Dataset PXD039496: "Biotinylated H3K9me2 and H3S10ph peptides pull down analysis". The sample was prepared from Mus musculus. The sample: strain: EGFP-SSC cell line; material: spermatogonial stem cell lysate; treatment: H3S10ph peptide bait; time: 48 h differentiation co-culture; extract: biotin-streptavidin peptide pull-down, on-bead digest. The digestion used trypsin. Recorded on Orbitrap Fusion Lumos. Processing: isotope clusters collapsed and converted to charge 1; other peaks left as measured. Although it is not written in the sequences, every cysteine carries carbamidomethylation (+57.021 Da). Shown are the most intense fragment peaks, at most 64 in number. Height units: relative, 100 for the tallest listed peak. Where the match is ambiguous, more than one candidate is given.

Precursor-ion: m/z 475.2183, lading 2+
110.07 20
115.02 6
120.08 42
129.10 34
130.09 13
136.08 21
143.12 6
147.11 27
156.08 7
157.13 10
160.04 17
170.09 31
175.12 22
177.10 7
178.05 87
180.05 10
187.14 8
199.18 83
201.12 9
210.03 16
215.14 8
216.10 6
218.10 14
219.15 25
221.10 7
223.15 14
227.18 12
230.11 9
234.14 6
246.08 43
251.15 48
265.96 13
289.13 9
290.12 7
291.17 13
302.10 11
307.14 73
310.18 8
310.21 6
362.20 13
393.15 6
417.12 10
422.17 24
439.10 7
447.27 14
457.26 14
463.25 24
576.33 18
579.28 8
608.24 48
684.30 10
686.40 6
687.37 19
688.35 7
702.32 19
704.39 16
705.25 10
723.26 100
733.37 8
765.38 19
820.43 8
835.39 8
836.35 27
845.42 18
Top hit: LLDGEDCK (firm)
Precursor mass error: -0.2 ppm
Source protein: Keratin, type I cuticular Ha6 (Krt36, B1AQ75)
Residues: 396-403
Taxon: Mus musculus
Precursor neutral mass: 948.422 Da
Order not fixed by the main ion series: G4-E5
Assigned peaks: 147.11 -> y1 +K, 307.14 -> y2 +C, 422.17 -> y3 +D, 608.24 -> y5 +GE, 723.26 -> y6 +D, 836.35 -> y7 +L, 227.18 -> b2 +LL, 129.10 -> y1-H2O, 130.09 -> y1-NH3, 289.13 -> y2-H2O, 290.12 -> y2-NH3, 705.25 -> y6-H2O, 199.18 -> a2, 302.10 -> int. DGE, 417.12 -> int. DGED